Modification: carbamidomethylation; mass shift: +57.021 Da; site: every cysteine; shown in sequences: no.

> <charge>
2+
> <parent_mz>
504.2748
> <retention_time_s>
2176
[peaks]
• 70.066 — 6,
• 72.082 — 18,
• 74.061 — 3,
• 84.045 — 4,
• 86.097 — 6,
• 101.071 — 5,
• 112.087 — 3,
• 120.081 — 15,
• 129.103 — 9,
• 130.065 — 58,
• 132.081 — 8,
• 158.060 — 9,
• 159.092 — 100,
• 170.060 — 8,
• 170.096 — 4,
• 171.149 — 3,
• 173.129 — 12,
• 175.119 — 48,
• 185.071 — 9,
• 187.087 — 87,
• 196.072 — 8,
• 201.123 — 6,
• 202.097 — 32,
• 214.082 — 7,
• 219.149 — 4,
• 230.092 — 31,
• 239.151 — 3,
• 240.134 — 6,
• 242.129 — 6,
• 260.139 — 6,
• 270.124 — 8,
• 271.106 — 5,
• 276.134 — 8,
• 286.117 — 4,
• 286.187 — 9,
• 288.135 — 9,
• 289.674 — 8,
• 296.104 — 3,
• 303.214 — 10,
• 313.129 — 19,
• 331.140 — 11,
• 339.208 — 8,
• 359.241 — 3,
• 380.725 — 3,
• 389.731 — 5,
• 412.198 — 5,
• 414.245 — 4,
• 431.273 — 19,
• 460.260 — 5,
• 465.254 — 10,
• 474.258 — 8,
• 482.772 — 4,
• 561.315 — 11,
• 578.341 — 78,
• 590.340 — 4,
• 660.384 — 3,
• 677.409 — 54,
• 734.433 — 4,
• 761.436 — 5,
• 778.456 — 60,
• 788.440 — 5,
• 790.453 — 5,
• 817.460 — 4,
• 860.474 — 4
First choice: (+43.01)-WTVFQKR [almost certain]
Modifications: carbamylation on the N-terminus
Formula: C47H70N14O11
Neutral mass: 1006.535 Da
Matched peaks: imm V 72.082; imm T 74.061; imm Q-NH3 84.045; imm Q 101.071; imm R-NH3 112.087; imm F 120.081; imm W 159.092; TV-CO internal 173.129; y1 175.119; TV internal 201.123; a1 202.097; b1 230.092; FQ internal 276.134; y2-NH3 286.187; y4++ 289.674; y2 303.214; b2-H2O 313.129; b2 331.140; y5++ 339.208; y6-H2O++ 380.725; y6++ 389.731; b3-H2O 412.198; y3-NH3 414.245; y3 431.273; y4-NH3 561.315; y4 578.341; y5-NH3 660.384; y5 677.409; y6-NH3 761.436; y6 778.456

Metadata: Source species: Homo sapiens. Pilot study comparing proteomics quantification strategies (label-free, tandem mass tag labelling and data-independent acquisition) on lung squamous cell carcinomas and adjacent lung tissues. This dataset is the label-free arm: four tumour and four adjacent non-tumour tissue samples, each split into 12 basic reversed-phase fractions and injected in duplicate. Recorded for this sample: material: lung tissue; clinical group: lung squamous cell carcinoma tumor; method: label-free LC-MS/MS, Q Exactive, basic reversed-phase fractionation; fraction: bRPLC fraction 07. Fragmentation by HCD.